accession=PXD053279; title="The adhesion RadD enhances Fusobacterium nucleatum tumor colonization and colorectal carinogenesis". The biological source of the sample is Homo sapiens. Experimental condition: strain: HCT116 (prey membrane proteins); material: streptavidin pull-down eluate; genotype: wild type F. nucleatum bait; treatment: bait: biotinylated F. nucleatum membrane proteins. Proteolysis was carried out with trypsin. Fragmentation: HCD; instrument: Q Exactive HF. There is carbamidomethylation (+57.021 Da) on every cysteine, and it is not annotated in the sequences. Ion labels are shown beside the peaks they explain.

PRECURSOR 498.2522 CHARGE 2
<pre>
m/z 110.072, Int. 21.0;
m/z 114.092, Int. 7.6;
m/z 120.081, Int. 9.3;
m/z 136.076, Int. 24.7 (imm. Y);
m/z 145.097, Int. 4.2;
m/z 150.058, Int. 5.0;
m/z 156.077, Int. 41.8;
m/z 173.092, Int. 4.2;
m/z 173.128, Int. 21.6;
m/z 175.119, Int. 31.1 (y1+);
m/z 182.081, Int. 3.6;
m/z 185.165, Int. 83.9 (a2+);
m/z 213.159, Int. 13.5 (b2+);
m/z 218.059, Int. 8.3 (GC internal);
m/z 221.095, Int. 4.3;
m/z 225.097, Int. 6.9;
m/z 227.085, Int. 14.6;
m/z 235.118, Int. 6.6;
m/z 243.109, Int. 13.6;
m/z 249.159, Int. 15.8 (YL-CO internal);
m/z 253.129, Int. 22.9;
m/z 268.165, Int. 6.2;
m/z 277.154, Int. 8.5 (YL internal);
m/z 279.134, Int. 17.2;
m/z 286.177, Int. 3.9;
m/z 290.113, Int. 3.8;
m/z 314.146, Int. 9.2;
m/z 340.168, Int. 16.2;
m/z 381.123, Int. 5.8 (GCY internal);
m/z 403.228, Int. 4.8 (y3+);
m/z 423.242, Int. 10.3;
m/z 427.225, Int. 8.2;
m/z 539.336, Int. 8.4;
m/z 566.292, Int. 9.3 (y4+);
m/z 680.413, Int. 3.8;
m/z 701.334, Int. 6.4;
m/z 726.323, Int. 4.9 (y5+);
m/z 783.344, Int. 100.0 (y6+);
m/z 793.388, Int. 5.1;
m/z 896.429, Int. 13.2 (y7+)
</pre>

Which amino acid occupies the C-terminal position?
That is arginine (R).

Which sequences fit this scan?
VIGCYLDR - high

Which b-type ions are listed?
b2.

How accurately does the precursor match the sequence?
Taking 498.2526 as the calculated m/z, the error equals -0.8 ppm.